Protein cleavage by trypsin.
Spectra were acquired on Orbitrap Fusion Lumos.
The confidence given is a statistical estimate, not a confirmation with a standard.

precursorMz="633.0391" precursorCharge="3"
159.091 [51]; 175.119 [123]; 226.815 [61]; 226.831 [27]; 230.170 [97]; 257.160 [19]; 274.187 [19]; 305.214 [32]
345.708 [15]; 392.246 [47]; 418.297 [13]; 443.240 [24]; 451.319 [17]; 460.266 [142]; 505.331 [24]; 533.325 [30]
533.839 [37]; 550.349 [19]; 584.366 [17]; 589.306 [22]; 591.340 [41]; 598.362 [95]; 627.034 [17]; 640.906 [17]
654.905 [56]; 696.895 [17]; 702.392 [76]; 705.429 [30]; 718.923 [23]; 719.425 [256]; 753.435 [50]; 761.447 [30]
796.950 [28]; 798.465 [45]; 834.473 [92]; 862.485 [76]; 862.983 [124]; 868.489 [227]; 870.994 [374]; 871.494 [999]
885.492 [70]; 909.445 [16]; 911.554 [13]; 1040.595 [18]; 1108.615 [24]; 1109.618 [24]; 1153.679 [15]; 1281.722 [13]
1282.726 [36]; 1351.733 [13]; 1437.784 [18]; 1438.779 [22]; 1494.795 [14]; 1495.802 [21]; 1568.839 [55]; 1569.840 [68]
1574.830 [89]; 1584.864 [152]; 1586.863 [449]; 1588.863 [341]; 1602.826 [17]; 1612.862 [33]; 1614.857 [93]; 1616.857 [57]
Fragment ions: 175.119 [y1 +R], 274.187 [y2 +V], 460.266 [y3 +W], 589.306 [y4 +E], 702.392 [y5 +L], 696.895 [y8++ +EK[TMTpro]E], 753.435 [y9++ +I], 392.246 [b1 +[TMTpro]-S], 505.331 [b2 +I], 533.839 [b4++ +EK[TMTpro]], 598.362 [b5++ +E], 654.905 [b6++ +L], 719.425 [b7++ +E], 257.160 [y2-NH3], 443.240 [y3-NH3], 627.034 [p-H2O+++], 159.091 [W immonium], 305.214 [whole tag]
Peptide call: [TMTpro]-SIEK[TMTpro]ELEWVR
Confidence: almost certain, 99%
Precursor mass error: -0.6 ppm; Matched intensity: 21%; Cleavages seen: 8 of 9; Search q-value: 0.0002; Neutral mass: 1896.095 Da